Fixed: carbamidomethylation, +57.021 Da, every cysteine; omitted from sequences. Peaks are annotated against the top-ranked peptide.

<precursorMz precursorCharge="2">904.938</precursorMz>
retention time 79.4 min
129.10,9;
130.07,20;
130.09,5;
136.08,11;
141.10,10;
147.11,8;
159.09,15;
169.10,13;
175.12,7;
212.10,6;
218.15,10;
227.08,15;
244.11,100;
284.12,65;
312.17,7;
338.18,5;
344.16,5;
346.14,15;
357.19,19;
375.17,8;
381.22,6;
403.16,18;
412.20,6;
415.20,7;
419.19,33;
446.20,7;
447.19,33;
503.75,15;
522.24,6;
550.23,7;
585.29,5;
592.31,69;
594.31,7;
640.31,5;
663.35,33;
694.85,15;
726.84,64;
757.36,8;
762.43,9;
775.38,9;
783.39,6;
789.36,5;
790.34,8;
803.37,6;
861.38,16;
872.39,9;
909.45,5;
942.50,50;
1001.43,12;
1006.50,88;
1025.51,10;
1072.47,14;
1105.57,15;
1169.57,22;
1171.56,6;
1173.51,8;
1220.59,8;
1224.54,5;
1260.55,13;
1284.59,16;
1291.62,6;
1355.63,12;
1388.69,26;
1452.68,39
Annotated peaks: y1-H2O = 129.10; y1-NH3 = 130.09; Y immonium = 136.08; int(PA-CO) = 141.10; y1 = 147.11; W immonium = 159.09; int(PA) = 169.10; int(PN) = 212.10; y2 = 218.15; b2 = 244.11; int(PAD) = 284.12; int(PM[+15.9949]V) = 344.16; b3 = 357.19; int(PNY) = 375.17; y3 = 381.22; int(PM[+15.9949]VA) = 415.20; int(APNY) = 446.20; int(PADY) = 447.19; y9++ = 503.75; y10++ = 585.29; y5 = 592.31; b6 = 640.31; y6 = 663.35; y13-CH4SO++ = 694.85; y13++ = 726.84; a7 = 775.38; y14++ = 783.39; b7 = 803.37; y8 = 909.45; y9-CH4SO = 942.50; y9 = 1006.50; y10-CH4SO = 1105.57; y10 = 1169.57; y11-CH4SO = 1220.59; y11 = 1284.59; y12 = 1355.63; y13-CH4SO = 1388.69; y13 = 1452.68
First choice: WGLPADYPM[+15.9949]VAPNYAK - 99%
Modifications: oxidation on M9 | Formula: C85H121N19O23S | Calculated monoisotopic mass: 1807.8603 Da | Matched intensity: 76% | Bonds covered: 12 of 15 | Residues the ladder does not order: W1-G2, M9-V10, P12-N13

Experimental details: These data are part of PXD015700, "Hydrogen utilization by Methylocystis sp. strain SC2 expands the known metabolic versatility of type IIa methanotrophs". Sample source (organism): Methylocystis hydrogenophila. Experimental condition: strain: SC2; material: cells. Protease used: trypsin. Mass spectrometer: Q Exactive.